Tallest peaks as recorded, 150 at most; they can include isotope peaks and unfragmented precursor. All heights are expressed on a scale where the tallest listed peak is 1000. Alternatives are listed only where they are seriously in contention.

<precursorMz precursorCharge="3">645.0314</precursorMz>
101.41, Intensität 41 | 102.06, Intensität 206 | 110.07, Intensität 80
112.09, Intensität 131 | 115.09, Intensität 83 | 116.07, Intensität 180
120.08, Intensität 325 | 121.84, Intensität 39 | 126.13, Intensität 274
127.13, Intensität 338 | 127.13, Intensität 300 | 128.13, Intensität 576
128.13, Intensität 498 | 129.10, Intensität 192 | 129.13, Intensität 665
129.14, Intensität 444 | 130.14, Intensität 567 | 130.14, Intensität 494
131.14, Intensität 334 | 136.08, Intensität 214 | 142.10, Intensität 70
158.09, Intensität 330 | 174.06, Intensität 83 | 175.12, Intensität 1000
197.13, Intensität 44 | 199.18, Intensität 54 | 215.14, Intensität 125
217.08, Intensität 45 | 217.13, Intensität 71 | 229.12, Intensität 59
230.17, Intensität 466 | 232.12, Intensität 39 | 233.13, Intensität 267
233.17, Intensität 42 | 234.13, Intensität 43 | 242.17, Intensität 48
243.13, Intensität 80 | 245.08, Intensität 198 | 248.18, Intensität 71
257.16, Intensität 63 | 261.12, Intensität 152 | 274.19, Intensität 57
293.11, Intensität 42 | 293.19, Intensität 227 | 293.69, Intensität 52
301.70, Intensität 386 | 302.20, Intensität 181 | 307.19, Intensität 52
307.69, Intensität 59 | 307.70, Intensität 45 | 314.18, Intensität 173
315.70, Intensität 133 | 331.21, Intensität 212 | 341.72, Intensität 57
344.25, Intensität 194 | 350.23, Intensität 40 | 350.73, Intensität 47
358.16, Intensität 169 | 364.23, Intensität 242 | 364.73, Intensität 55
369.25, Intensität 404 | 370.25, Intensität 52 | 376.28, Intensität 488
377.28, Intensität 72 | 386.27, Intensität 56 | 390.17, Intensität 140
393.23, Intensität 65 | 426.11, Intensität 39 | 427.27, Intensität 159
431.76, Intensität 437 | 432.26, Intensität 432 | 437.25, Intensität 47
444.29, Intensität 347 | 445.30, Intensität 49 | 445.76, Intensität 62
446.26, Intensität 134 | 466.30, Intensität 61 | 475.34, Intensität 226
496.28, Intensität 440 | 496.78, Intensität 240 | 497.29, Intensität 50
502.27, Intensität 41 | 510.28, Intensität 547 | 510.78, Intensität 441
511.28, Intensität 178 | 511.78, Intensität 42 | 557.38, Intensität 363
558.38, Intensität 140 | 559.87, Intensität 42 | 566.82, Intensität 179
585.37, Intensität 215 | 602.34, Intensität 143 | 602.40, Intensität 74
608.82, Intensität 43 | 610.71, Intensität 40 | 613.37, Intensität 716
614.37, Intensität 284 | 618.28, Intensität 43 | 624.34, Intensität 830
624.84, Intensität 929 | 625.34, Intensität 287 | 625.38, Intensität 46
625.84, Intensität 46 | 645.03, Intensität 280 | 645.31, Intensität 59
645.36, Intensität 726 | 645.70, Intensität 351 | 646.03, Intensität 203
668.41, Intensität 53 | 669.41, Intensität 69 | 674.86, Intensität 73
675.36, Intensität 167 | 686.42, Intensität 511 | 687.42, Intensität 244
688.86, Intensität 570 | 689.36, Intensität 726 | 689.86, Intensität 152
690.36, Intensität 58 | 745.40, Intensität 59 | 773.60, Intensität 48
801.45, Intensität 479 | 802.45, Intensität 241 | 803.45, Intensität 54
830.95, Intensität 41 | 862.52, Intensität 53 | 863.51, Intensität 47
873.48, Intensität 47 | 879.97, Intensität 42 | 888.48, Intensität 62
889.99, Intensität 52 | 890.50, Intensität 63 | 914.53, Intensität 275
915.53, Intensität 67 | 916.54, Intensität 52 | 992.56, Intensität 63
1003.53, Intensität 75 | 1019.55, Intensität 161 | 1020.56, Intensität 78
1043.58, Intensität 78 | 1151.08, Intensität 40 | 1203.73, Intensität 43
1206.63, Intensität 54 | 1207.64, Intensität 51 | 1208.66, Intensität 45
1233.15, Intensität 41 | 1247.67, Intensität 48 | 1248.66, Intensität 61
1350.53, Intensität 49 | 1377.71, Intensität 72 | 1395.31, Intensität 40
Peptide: [TMT6plex]-RPFPYEIDEILGVR
How sure: confident, 99%
Other possibilities: none found
PTMs: a TMT 6/10/11-plex tag on the N-terminus; Explained intensity: 70%; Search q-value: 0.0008; Protein: Armadillo repeat-containing X-linked protein 2 (Armcx2, Q6A058)
Ion assignments:
y1: 175.12
y2: 274.19
y3: 331.21
y4: 444.29
y5: 557.38
y6: 686.42
y7: 801.45
y8: 914.53
y9: 1043.58
y10: 1206.63
b1: 386.27
b2 2+: 242.17
b3 2+: 315.70
b4 2+: 364.23
b5: 890.50
b5 2+: 445.76
b6: 1019.55
b6 2+: 510.28
b7 2+: 566.82
b8: 1247.67
b8 2+: 624.34
b9 2+: 688.86
b10 2+: 745.40
y1-NH3: 158.09
y2-NH3: 257.16
y3-NH3: 314.18
y4-NH3: 427.27
y6-H2O: 668.41
b2-NH3: 466.30
b3-NH3: 613.37
b3-NH3 2+: 307.19
b5-NH3: 873.48
b5-NH3 2+: 437.25
a3: 602.40
precursor 3+: 645.03
int. EI-CO: 215.14
int. DE-CO: 217.08
int. ID: 229.12
int. PY-CO: 233.13
int. EI: 243.13
int. DE: 245.08
int. PY: 261.12
int. YE: 293.11
int. EID: 358.16
int. PYE: 390.17
int. PYEID: 618.28
E immonium: 102.06
R-NH3 immonium: 112.09
F immonium: 120.08
Y immonium: 136.08
intact tag: 230.17
tag reporter: 126.13
tag reporter: 127.13
tag reporter: 127.13
tag reporter: 128.13
tag reporter: 128.13
tag reporter: 129.13
tag reporter: 129.14
tag reporter: 130.14
tag reporter: 130.14
tag reporter: 131.14
int. PY-CO 13C: 234.13
b4 2+ 13C: 364.73
y4 13C: 445.30
b6 2+ 13C: 510.78
b6 2+ 13C2: 511.28
b6 2+ 13C3: 511.78
y5 13C: 558.38
b3-NH3 13C: 614.37
b8 2+ 13C: 624.84
b8 2+ 13C2: 625.34
b8 2+ 13C3: 625.84
y6 13C: 687.42
b9 2+ 13C: 689.36
b9 2+ 13C2: 689.86
b9 2+ 13C3: 690.36
y7 13C: 802.45
y7 13C2: 803.45
y8 13C: 915.53
y8 13C2: 916.54
b6 13C: 1020.56
b8 13C: 1248.66

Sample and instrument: The sample was prepared from Mus musculus. The sample: strain: C57BL/6 background; material: tibialis anterior muscle; health: mixed: healthy and Duchenne muscular dystrophy models; time: 16 weeks of age; multiplexed genotypes: wild type, mdx, mdx52 (3 mice each); fraction: IEF fraction 70. The peptides result from digestion with trypsin. Instrument: Q Exactive; fragmentation: HCD.